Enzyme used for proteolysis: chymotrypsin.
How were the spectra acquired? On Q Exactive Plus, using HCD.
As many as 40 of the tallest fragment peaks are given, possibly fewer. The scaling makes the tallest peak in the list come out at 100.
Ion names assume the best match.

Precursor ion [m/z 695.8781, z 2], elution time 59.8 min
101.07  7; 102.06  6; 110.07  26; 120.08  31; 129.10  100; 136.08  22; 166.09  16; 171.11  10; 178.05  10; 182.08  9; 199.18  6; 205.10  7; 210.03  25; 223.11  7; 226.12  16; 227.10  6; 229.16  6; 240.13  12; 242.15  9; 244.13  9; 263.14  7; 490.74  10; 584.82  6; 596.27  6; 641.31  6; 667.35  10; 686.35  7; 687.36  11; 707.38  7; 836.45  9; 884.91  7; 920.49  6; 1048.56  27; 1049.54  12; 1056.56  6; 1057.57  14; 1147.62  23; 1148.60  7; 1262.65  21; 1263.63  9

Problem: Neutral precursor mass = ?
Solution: In daltons, 1389.742, from (m/z − 1.00728) × 2.

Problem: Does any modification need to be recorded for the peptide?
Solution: The answer is no.

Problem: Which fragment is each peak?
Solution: 166.09: y1 +F; 223.11: y2 +G; 707.38: y7; 920.49: y9 +NV; 1048.56: y11 +GA; 1147.62: y12 +V; 1262.65: y13 +D; 244.13: b2 +KD; 584.82: b12++; 205.10: y2-H2O; 226.12: b2-H2O; 227.10: b2-NH3; 667.35: b7-NH3; 687.36: prec-NH3++; 242.15: int(AGI); 120.08: imm F

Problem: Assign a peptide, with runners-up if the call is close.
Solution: KDVGANVRAGISGF (very high, 99%)

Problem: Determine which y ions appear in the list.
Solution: y1, y2, y7, y9, y11, y12 and y13.

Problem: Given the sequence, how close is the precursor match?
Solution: theoretical_mz=695.8755; error=+3.7 ppm.

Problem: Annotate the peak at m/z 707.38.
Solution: That's y7 at m/z 707.38, in other words the last 7 residues (RAGISGF), charge 1+.